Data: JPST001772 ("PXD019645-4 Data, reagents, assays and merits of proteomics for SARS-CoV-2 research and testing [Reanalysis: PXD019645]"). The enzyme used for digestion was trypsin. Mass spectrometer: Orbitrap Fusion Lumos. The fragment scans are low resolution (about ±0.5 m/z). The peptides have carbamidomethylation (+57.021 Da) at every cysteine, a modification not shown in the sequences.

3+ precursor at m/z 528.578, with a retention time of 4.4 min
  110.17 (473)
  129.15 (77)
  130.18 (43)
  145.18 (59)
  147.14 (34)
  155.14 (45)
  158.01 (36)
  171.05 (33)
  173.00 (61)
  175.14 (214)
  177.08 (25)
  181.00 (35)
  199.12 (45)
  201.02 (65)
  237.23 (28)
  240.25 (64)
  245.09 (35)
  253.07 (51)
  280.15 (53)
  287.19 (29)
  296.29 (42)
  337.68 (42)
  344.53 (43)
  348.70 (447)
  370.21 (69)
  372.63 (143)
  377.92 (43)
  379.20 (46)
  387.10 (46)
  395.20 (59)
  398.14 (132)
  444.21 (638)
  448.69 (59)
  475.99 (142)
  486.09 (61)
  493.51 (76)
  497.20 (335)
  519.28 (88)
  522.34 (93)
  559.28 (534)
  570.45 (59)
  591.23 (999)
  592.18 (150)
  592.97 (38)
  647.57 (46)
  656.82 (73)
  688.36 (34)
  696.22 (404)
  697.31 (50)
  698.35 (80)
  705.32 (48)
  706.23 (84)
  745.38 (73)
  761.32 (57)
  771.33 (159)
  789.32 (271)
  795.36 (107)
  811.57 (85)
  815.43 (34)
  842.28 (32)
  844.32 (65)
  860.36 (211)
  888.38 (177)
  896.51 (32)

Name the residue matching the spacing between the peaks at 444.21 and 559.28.
Peak-to-peak difference 115.07; matches aspartate (D), residue mass 115.03.

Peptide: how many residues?
14 residues in total.

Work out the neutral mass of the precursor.
1582.712 Da, calculated as (m/z − 1.00728) × 3.

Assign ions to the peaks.
175.14	y1 +R
387.10	y3 +PD
444.21	y4 +G
559.28	y5 +D
280.15	y5^2
696.22	y6 +H
348.70	y6^2
795.36	y7 +V
398.14	y7^2
896.51	y8 +T
448.69	y8^2
497.20	y9^2 +P
591.23	b5
688.36	b6 +P
789.32	b7 +T
395.20	b7^2
888.38	b8 +V
705.32	b13^2
771.33	b7-H2O
177.08	a2
110.17	H immonium
592.18	b5 iso1
697.31	y6 iso1

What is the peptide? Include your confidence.
GFRDDPTVHDGPDR
Estimated probability: 0.99
Other contenders: none found